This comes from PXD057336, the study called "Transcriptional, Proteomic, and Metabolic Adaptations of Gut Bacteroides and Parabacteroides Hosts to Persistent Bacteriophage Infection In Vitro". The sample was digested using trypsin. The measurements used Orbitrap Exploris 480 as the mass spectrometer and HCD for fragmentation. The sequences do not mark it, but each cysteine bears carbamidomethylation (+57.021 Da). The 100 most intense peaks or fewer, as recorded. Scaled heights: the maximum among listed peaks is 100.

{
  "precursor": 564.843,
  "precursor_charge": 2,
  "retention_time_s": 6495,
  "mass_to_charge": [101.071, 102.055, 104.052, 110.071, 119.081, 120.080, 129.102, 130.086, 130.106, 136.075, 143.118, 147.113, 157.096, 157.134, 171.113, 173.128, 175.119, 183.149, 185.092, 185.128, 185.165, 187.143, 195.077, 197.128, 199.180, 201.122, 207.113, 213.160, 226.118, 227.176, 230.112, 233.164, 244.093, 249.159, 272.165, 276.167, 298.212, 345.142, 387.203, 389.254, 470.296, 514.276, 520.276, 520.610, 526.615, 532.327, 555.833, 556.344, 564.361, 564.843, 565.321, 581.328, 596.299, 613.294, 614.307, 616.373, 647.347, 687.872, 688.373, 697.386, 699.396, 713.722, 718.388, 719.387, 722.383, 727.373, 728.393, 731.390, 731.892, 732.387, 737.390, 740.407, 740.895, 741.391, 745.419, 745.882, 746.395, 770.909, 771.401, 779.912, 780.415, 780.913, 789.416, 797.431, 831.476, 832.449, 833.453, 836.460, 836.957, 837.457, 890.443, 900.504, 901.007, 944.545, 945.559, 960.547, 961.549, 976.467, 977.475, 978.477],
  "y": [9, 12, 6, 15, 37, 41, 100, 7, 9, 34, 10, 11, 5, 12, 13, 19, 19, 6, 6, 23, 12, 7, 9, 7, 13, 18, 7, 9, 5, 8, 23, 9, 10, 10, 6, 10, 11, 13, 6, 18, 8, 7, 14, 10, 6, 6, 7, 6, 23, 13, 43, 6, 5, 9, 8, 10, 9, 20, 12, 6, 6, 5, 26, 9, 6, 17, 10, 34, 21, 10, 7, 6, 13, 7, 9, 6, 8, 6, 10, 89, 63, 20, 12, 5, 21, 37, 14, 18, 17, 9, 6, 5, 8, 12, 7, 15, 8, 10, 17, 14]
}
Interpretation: LALLADFLPR [almost certain]
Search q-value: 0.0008
Fragment matches:
- immonium F, 120.080
- a2, 157.134
- y1, 175.119
- b2, 185.128
- b3, 298.212
- y4, 532.327
- precursor-H2O 2+, 555.833
- precursor 2+, 564.843
- y5, 647.347
- y6, 718.388
- y6 M+1, 719.387
- y7, 831.476
- y8, 944.545